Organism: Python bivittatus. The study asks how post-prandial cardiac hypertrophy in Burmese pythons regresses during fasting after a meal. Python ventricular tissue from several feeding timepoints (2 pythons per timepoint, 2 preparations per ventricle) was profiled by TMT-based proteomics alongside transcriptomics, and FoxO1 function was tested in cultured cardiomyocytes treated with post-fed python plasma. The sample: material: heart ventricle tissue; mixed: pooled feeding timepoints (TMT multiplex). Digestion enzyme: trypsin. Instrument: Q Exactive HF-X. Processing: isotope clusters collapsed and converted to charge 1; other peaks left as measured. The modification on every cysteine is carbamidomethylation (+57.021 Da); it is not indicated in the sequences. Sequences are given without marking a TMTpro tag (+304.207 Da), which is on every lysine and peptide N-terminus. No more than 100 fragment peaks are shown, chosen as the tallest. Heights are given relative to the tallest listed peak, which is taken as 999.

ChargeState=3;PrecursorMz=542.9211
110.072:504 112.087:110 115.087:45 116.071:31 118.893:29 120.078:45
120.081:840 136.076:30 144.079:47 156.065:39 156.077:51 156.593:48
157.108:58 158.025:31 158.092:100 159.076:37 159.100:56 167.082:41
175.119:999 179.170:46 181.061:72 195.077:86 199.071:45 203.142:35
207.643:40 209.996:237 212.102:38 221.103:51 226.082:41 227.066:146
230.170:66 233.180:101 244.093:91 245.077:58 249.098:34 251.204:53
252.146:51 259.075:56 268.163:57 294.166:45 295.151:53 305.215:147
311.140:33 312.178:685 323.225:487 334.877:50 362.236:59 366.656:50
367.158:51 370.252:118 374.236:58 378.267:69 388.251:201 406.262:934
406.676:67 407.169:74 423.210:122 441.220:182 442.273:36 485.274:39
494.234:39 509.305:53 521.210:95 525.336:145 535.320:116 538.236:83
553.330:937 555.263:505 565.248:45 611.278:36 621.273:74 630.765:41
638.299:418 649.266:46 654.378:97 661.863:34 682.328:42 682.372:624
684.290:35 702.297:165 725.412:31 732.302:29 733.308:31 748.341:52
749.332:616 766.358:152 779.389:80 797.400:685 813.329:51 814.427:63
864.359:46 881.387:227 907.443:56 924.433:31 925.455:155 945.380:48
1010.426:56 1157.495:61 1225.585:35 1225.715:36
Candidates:
1. TFEDQM(+15.99)NEHR: 99%
PTMs: oxidation on M6
Theoretical neutral mass: 1625.7429 Da
Mass error: -0.9 ppm
Share of listed intensity explained: 70%
Bond coverage: 9 of 9
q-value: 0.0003
Stretches of unproven order: none
Annotated peaks: 175.119 = y1, 553.330 = b2, 406.262 = b1, 120.081 = immonium F, 312.178 = y2, 797.400 = b4, 682.372 = b3, 555.263 = y4, 110.072 = immonium H, 638.299 = y5-CH4SO, 881.387 = y7-CH4SO, 441.220 = y3, 702.297 = y5, 925.455 = b5, 766.358 = y6-CH4SO, 305.215 = tag ion, 227.066 = int(ED-H2O), 525.336 = a2, 423.210 = y3-H2O, 535.320 = b2-H2O, 112.087 = immonium R-NH3, 158.092 = y1-NH3, 654.378 = a3, 244.093 = int(DQ), 538.236 = y4-NH3, 779.389 = b4-H2O, 407.169 = y6-NH3²⁺, 378.267 = a1, 406.676 = y6-H2O²⁺, 1157.495 = y9-CH4SO, 245.077 = int(ED), 157.108 = y1-H2O, 907.443 = b5-H2O, 1010.426 = y8-CH4SO, 295.151 = y2-NH3, 813.329 = y6-NH3, 945.380 = y7, 156.593 = y2²⁺, 294.166 = y2-H2O, 684.290 = y5-H2O